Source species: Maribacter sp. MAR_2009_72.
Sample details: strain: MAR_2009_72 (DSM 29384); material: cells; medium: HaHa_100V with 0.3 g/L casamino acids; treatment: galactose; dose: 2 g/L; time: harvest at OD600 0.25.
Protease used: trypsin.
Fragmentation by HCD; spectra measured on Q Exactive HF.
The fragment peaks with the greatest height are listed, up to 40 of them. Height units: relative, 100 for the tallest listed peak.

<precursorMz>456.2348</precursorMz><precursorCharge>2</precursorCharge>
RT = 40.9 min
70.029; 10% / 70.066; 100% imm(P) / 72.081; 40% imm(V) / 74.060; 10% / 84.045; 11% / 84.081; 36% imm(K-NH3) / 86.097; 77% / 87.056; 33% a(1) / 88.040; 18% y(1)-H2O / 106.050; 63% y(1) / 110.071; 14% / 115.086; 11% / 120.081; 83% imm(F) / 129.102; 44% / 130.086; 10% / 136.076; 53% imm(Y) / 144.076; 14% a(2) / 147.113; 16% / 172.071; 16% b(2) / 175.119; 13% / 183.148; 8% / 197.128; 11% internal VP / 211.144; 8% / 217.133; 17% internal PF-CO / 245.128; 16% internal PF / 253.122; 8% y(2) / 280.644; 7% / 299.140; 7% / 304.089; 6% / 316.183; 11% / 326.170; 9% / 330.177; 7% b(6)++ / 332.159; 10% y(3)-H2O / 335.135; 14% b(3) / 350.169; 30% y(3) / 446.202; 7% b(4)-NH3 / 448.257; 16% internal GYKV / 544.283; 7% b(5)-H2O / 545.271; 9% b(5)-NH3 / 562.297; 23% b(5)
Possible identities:
- NGYKVPFS: 0.99
Mods: none
Formula: C43H62N10O12
Calculated monoisotopic mass: 910.4549 Da
Observed mass: 910.455 Da